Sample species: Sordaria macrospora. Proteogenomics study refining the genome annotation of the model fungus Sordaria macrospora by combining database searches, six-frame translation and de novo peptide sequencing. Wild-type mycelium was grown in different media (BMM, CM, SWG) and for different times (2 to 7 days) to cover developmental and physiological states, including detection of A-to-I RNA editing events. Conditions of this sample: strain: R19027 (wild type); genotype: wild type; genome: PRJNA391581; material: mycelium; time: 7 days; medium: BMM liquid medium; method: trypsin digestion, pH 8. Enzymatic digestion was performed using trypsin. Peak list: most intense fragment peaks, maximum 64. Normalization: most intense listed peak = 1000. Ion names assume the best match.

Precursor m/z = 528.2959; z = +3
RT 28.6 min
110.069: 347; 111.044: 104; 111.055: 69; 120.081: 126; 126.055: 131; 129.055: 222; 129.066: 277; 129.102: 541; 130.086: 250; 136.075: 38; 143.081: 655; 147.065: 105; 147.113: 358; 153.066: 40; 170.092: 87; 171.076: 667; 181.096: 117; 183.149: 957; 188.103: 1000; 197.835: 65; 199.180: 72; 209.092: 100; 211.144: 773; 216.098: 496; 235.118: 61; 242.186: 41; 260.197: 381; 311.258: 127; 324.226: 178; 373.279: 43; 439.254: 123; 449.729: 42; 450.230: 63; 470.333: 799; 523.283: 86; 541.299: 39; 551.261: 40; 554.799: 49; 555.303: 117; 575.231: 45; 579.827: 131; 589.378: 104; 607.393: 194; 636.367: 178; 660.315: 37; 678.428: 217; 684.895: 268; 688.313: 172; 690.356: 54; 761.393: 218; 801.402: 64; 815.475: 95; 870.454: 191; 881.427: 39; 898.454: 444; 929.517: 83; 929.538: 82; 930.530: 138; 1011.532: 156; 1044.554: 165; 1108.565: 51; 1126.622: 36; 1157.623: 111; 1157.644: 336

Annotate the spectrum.
a2 188.103
y4 470.333
y1-H2O 129.102
b2 216.098
y2 260.197
y1 147.113
imm H 110.069
y10 1157.644
y1-NH3 130.086
y6 678.428
y5 607.393
internal PII 324.226
y9 1044.554
internal PIID 439.254
y7 815.475
y8 929.538
internal PIIDNH 690.356
y3 373.279
y2-H2O 242.186

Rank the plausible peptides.
NTPIIDNHAHPLLK
Certainty: 99%

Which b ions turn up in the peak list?
b2.

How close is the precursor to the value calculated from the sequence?
theoretical_mz=528.2949; error=+2.0 ppm.